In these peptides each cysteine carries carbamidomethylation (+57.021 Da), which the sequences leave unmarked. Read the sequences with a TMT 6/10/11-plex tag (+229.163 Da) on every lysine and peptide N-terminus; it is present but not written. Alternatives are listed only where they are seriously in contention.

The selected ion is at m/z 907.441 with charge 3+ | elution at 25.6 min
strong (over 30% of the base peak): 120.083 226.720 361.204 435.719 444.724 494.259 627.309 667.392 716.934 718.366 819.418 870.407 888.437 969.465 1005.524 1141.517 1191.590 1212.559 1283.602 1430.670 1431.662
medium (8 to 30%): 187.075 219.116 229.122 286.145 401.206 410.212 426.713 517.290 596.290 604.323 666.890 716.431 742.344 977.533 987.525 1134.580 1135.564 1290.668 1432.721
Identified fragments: 361.204 y2 +WR, 627.309 y4 +HE, 742.344 y5 +D, 870.407 y6 +Q, 969.465 y7 +V, 1141.517 y9 +GD, 1212.559 y10 +A, 1283.602 y11 +A, 1430.670 y12 +F, 517.290 b3 +EGT, 604.323 b4 +S, 718.366 b5 +N, 819.418 b6 +T, 1005.524 b8 +SV, 1134.580 b9 +E, 1191.590 b10 +G, 1290.668 b11 +V, 888.437 b7-H2O, 977.533 a8, 187.075 internal-EG, 219.116 internal-FA, 229.122 internal-VE, 286.145 internal-VEG, 120.083 imm. F, 1431.662 y12 M+1
ID: EGTSNTSVEGVFAAGDVQDHEWR
Reliability: very strong, 99%
Also possible: none
Modified residues: only the fixed ones
Chemical formula: C113[13C]4H175N32[15N]O42
Intensity explained: 66%
Cleavages seen: 16 of 22
Order not fixed by the main ion series: E1-T3, S7-V8, G15-D16, H20-E21, W22-R23

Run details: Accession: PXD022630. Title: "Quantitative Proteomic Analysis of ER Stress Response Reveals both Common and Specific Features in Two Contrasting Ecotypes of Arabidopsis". The sample was obtained from Arabidopsis thaliana. Proteins were digested with trypsin. MS2 spectra: HCD, acquired on Q Exactive.